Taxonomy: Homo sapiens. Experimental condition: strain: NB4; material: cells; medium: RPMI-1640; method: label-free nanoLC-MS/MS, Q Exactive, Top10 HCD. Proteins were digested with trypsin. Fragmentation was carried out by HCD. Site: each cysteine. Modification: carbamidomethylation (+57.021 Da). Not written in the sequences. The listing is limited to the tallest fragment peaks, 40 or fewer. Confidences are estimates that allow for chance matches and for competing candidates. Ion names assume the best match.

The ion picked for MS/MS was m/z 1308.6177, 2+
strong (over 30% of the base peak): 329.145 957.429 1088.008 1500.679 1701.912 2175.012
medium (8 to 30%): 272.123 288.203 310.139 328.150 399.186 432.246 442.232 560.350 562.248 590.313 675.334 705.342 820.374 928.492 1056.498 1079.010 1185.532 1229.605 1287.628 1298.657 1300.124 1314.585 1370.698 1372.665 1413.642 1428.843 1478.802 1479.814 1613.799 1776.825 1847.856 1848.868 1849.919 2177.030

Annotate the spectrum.
432.246 y(4)
590.313 y(6)
705.342 y(7)
820.374 y(8)
957.429 y(9)
1056.498 y(10)
1185.532 y(11)
1314.585 y(12)
1413.642 y(13)
1500.679 y(14)
1776.825 y(16)
1847.856 y(17)
2175.012 y(20)
1088.008 y(20)++
1229.605 y(23)++
272.123 b(2)
329.145 b(3)
442.232 b(4)
1079.010 y(20)-H2O++
1300.124 p-NH3++
310.139 PTE-H2O internal
328.150 PTE internal
399.186 PTEA internal
562.248 PTEAY internal
675.334 PTEAYI internal
1848.868 y(17) M+1

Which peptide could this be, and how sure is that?
[Carbamyl]-DLGLPTEAYISVEEVHDDGTPTSK (prob. 0.99)

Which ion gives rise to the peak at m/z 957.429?
The peak at m/z 957.429 belongs to y(9), i.e. the last 9 residues (HDDGTPTSK), charge 1+.

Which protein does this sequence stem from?
26S proteasome non-ATPase regulatory subunit 7 (PSMD7, P51665), residues 130 to 153.